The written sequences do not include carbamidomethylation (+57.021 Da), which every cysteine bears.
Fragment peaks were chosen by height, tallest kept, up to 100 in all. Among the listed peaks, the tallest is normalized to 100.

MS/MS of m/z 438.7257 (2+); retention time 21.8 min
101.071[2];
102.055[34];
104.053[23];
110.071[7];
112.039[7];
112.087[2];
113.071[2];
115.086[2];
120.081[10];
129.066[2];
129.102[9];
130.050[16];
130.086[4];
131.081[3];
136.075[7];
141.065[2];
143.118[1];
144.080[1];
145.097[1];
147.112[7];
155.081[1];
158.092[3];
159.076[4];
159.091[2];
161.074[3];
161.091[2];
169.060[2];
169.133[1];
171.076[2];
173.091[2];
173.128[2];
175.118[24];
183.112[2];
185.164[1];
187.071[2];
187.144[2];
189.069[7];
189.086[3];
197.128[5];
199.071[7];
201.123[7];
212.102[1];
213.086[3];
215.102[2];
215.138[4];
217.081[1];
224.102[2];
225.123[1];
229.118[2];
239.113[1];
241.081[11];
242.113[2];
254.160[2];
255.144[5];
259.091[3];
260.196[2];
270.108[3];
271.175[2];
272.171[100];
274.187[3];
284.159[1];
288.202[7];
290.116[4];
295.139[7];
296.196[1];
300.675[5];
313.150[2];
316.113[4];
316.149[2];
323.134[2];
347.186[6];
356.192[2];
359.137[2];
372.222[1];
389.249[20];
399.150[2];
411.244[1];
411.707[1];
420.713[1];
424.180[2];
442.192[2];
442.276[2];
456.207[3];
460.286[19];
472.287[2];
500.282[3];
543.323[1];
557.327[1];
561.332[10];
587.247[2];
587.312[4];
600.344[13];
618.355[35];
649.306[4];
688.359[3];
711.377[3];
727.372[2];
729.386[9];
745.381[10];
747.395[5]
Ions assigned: 175.118 y1 +R | 288.202 y2 +I | 389.249 y3 +T | 460.286 y4 +A | 561.332 y5 +T | 618.355 y6 +G | 747.395 y7 +E | 130.050 b1 +[Acetyl]-S | 259.091 b2 +E | 316.113 b3 +G | 158.092 y1-NH3 | 271.175 y2-NH3 | 372.222 y3-NH3 | 442.276 y4-H2O | 543.323 y5-H2O | 600.344 y6-H2O | 300.675 y6-H2O²⁺ | 729.386 y7-H2O | 241.081 b2-H2O | 399.150 b4-H2O | 102.055 a1 | 131.081 int(GT-CO) | 141.065 int(GT-H2O) | 145.097 int(TA-CO) | 155.081 int(TA-H2O) | 159.076 int(GT) | 169.060 int(EG-H2O) | 173.091 int(TA) | 187.071 int(EG) | 187.144 int(TI-CO) | 197.128 int(TI-H2O) | 215.138 int(TI) | 112.087 imm R-NH3
First choice: [Acetyl]-SEGTATIR (high, 99%)
Calculated mass: 875.4349 Da | Precursor error: +2.3 ppm | Bond coverage: 7 of 7 | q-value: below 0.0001 | Protein match: 40S ribosomal protein S24 (LOC116302886, A0A6P8IMU6) | Order not shown by the fragments: none

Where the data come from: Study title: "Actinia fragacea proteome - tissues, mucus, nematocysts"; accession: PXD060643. organism=Actinia fragacea. The sample: material: nematocysts; extract: SDT buffer protein extract, trypsin digest. Peptides were produced with trypsin as the protease. Acquisition instrument: Q Exactive HF.